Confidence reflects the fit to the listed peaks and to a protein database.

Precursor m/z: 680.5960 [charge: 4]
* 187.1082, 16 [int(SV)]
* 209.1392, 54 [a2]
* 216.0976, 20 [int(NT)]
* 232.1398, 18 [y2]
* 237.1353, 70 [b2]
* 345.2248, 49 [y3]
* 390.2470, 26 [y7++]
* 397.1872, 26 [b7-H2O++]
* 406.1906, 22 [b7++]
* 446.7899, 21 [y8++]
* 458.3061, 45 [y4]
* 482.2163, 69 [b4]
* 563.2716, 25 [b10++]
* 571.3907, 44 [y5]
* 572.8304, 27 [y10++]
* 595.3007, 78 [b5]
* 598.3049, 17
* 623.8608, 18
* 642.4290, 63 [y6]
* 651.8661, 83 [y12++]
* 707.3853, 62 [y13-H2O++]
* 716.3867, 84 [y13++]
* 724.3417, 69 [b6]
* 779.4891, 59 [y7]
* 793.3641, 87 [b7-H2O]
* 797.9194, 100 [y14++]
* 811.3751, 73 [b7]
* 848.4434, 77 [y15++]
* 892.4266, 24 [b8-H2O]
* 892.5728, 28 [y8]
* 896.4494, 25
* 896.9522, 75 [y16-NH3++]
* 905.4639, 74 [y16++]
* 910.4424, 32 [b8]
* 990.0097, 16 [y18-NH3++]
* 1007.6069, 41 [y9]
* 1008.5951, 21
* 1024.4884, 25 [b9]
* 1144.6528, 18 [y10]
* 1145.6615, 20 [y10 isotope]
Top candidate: HVMNLESVNTYEGTHDIHALILGR (prob. 99%)
Chemical formula: C118H187N35O37S
Mass error: +0.0 ppm
Backbone bonds with an ion: 19 of 23
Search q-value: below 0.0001
Source protein: Glutaryl-CoA dehydrogenase, mitochondrial (GCDH, Q2KHZ9)
Observed mass: 2718.355 Da
Order not shown by the fragments: H1-V2, M3-N4, G13-T14, G23-R24

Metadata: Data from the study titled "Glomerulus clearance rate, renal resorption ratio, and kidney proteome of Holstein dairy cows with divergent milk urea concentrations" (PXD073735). The biological source of the sample is Bos taurus. Experimental condition: strain: German Holstein; material: kidney cortex and medulla; medium: total mixed ration, 15% crude protein. The proteins underwent trypsin digestion. Source instrument: Q Exactive HF.